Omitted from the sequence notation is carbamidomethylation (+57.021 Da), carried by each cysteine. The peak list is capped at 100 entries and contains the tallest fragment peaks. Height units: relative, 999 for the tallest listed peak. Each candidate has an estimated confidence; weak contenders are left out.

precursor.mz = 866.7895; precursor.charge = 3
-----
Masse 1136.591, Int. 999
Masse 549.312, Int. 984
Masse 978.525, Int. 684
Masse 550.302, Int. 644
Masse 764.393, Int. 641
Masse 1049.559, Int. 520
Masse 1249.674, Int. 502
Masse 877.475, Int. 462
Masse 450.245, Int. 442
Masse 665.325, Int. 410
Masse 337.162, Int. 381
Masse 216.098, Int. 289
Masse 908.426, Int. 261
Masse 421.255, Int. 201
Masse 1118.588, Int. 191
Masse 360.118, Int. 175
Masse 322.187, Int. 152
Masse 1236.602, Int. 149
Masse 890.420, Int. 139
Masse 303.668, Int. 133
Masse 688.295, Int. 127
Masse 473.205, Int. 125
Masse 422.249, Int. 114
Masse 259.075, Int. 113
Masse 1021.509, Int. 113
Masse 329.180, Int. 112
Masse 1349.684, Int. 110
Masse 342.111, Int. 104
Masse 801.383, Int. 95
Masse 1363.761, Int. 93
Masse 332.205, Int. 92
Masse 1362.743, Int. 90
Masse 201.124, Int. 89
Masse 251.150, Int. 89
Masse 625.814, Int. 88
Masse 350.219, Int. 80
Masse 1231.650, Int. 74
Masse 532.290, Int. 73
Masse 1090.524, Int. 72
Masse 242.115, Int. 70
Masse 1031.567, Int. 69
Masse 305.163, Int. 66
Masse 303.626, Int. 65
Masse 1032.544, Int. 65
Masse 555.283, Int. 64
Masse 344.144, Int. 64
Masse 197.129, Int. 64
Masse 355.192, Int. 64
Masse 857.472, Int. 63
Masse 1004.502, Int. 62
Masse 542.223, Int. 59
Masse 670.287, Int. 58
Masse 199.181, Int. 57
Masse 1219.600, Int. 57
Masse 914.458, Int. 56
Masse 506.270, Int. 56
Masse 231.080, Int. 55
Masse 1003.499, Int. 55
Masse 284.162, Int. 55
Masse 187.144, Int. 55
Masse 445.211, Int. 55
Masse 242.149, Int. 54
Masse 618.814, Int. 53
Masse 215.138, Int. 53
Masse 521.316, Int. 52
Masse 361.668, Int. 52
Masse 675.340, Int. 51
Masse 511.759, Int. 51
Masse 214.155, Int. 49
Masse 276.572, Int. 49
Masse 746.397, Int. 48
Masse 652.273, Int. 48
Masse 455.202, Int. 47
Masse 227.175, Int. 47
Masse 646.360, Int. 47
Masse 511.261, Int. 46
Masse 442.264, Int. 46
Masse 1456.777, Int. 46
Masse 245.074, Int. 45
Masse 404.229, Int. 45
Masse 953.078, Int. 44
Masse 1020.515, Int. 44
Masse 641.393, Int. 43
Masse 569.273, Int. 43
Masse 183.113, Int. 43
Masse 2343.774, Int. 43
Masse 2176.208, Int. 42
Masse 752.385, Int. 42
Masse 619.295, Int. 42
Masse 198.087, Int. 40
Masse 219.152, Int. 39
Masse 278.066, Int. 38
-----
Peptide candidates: none found

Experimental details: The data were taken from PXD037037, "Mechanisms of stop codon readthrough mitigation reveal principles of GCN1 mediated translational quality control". The study's record names Caenorhabditis elegans and Homo sapiens. Peptides were generated by digestion with trypsin. The measurements used Q Exactive HF as the mass spectrometer and HCD for fragmentation.